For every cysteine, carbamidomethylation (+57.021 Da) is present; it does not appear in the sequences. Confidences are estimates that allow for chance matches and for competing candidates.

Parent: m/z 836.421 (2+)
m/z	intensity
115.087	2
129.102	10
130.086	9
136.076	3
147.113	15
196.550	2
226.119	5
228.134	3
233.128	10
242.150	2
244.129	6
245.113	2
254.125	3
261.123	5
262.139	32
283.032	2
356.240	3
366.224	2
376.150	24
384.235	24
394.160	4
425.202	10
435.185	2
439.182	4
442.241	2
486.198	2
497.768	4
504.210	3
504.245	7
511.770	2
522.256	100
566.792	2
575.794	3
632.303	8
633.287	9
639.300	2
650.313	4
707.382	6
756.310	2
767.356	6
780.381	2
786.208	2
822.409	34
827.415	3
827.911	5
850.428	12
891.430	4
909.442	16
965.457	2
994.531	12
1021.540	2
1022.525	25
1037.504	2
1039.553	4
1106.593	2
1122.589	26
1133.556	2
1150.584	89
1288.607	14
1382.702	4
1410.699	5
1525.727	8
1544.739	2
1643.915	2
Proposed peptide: INRPPEDSIQPYDK (99%)
Modifications: none
Formula: C73H114N20O25
Calculated monoisotopic mass: 1670.8264 Da
Backbone bonds with an ion: 10 of 13
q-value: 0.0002
Neutral mass: 1670.827 Da
Peak identities:
- 147.113: y1
- 262.139: y2
- 425.202: y3
- 522.256: y4
- 650.313: y5
- 850.428: y7
- 965.457: y8
- 1288.607: y11
- 228.134: b2
- 384.235: b3
- 707.382: b6
- 822.409: b7
- 909.442: b8
- 1022.525: b9
- 511.770: b9++
- 1150.584: b10
- 575.794: b10++
- 1410.699: b12
- 1525.727: b13
- 129.102: y1-H2O
- 130.086: y1-NH3
- 244.129: y2-H2O
- 245.113: y2-NH3
- 504.245: y4-H2O
- 632.303: y5-H2O
- 633.287: y5-NH3
- 366.224: b3-H2O
- 891.430: b8-H2O
- 1133.556: b10-NH3
- 566.792: b10-H2O++
- 356.240: a3
- 994.531: a9
- 1122.589: a10
- 1382.702: a12
- 827.415: parent-H2O++
- 827.911: parent-NH3++
- 226.119: int QP
- 233.128: int PY-CO
- 242.150: int IQ
- 261.123: int PY
- 376.150: int PYD
- 439.182: int PPED
- 504.210: int QPYD
- 639.300: int PPEDSI
- 136.076: imm(Y)

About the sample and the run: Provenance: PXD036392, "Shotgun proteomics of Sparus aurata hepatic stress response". Species sampled: Sparus aurata. Cleaved with trypsin. Acquisition instrument: Q Exactive.